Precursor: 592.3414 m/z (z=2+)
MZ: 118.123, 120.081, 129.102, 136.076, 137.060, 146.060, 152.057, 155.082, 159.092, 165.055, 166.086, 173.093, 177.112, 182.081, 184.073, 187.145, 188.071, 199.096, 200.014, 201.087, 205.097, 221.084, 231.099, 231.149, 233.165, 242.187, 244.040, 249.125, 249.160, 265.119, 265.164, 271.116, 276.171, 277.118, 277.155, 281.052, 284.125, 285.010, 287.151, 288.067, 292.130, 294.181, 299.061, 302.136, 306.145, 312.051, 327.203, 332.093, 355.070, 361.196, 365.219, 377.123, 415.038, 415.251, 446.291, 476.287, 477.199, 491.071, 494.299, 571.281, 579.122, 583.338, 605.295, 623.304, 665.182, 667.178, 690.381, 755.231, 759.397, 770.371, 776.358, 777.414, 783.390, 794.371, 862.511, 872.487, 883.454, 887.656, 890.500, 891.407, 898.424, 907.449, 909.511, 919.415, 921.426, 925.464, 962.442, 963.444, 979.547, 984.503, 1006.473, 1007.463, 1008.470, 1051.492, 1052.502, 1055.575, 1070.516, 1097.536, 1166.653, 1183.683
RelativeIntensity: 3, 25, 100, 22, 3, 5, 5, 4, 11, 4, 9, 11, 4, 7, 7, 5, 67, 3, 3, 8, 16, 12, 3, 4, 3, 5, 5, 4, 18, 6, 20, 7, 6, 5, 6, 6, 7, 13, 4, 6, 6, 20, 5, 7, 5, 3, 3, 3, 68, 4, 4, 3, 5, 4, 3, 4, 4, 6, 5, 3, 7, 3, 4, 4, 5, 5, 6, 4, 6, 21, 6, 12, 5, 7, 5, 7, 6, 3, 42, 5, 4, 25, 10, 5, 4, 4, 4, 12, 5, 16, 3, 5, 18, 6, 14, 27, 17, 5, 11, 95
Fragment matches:
166.086  y1
294.181  y2
494.299  y4
1055.575  y9
276.171  b2
476.287  b4
690.381  b6
777.414  b7
890.500  b8
277.155  y2-NH3
759.397  b7-H2O
872.487  b8-H2O
583.338  precursor-H2O++
120.081  immonium F
Sequence: KFLSDVSLKF - almost certain
Molecular formula: C57H90N12O15; Calculated monoisotopic mass: 1182.6649 Da; Mass error: +2.9 ppm; Share of listed intensity explained: 17%; Source protein: Nucleosome assembly protein 1-like 3 (NAP1L3, Q99457); Species: Homo sapiens

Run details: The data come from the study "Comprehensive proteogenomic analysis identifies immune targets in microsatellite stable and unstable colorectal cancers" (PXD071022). Sample species: Homo sapiens. No protease digestion was performed before the peptides were measured. The mass spectrometer was Orbitrap Ascend.